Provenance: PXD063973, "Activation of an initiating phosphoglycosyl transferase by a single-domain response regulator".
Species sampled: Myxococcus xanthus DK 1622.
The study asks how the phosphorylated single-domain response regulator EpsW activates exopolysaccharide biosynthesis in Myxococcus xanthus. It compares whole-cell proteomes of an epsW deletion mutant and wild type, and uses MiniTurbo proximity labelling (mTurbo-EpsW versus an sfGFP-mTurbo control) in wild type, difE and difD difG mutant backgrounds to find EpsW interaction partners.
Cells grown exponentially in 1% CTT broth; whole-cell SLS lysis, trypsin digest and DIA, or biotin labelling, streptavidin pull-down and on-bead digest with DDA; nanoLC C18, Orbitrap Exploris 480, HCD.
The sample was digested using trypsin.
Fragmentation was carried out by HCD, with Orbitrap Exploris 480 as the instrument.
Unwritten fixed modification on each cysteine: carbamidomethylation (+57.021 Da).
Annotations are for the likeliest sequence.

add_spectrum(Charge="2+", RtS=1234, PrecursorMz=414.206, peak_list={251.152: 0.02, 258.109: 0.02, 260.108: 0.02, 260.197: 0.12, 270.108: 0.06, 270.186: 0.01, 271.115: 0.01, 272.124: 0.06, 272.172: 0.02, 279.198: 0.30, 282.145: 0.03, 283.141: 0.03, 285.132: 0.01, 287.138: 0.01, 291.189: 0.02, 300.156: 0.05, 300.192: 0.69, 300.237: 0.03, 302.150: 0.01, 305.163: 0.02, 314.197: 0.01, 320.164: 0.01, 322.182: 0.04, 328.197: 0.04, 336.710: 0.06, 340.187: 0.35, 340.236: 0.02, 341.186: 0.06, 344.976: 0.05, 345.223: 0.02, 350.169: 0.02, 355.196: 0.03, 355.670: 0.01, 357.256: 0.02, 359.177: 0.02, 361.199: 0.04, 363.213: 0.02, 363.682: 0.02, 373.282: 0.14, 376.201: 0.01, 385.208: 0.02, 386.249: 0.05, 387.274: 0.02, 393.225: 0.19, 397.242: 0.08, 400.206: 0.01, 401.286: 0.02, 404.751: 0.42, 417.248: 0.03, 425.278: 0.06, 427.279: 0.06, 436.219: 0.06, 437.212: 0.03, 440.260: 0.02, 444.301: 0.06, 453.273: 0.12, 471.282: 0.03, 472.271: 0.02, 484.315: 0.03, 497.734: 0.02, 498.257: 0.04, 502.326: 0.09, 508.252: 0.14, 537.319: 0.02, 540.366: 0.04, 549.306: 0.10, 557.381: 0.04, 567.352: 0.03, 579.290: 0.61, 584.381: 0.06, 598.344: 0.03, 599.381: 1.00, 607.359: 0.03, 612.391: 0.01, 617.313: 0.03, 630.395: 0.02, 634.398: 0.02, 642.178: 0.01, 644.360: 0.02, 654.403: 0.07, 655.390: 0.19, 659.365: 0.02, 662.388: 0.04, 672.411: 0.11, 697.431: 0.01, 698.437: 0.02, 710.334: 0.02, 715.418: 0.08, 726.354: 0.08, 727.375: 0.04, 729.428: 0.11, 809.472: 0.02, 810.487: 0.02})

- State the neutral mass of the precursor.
  From (m/z − 1.00728) × 2 we get 826.397 Da.

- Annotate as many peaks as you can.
  * 579.29 = y5
* 393.23 = y3
* 508.25 = y4
* 726.35 = y6
* 322.18 = y2
* 363.68 = y6 2+
* 305.16 = y2-NH3
* 376.20 = y3-NH3
* 302.15 = b3-H2O
* 320.16 = b3

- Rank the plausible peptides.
  TFADAFR
Probability: 0.98

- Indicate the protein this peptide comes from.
  histidine kinase (MXAN_0733, Q1DEC4), residues 179 to 185.